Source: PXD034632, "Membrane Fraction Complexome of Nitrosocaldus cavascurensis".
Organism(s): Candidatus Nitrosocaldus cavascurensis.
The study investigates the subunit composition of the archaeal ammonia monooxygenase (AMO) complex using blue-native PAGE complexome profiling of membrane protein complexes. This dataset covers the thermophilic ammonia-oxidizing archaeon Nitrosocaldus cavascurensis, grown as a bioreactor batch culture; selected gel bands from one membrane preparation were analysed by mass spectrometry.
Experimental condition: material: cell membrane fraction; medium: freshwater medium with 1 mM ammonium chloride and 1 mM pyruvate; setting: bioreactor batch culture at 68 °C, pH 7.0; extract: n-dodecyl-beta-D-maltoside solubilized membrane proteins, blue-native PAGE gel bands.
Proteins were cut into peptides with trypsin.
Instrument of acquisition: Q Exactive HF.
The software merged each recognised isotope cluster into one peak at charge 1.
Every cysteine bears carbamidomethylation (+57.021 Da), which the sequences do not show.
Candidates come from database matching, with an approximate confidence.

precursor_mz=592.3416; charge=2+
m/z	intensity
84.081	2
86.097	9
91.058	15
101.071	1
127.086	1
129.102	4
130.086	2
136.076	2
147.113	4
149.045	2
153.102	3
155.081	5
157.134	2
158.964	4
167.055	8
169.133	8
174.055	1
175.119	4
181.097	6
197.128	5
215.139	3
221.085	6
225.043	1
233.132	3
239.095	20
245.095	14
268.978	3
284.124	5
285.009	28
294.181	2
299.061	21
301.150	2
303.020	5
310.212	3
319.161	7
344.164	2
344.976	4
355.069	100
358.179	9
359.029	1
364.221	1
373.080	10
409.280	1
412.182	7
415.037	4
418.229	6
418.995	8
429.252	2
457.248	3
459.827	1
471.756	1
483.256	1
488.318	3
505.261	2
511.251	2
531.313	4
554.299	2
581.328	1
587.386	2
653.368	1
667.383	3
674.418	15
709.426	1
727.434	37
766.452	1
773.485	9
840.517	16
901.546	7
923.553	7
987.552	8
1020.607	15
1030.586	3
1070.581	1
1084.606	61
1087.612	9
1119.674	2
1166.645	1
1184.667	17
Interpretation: VPM(ox)LPVLVGDK - confident
PTMs: oxidation on M3 | Precursor mass error: +0.4 ppm | Cleavages seen: 9 of 10 | Protein: Protoheme IX farnesyltransferase (ctaB, A0A2K5APY4) | Protein positions: 202-212 | Organism: Candidatus Nitrosocaldus | Neutral mass: 1182.669 Da | Residues the ladder does not order: G9-D10
Ions assigned:
| m/z | ion |
|---|---|
| 1084.606 | y10 |
| 727.434 | y7 |
| 840.517 | y8 |
| 1020.607 | y10-CH4SO |
| 358.179 | int PM(ox)L |
| 86.097 | Imm-L/I |
| 987.552 | y9 |
| 169.133 | a2 |
| 319.161 | y3 |
| 923.553 | y9-CH4SO |
| 418.229 | y4 |
| 197.128 | b2 |
| 147.113 | y1 |
| 129.102 | y1-H2O |
| 531.313 | y5 |
| 457.248 | b4 |
| 310.212 | int LPV |
| 667.383 | int PM(ox)LPVL |
| 344.164 | b3 |
| 84.081 | Imm-K-NH3 |
| 429.252 | a4 |
| 130.086 | y1-NH3 |
| 301.150 | y3-H2O |
| 554.299 | b5 |
| 409.280 | int PVLV |
| 581.328 | int PVLVGD |
| 766.452 | b7 |
| 709.426 | y7-H2O |
| 653.368 | b6 |
| 364.221 | y7(2+) |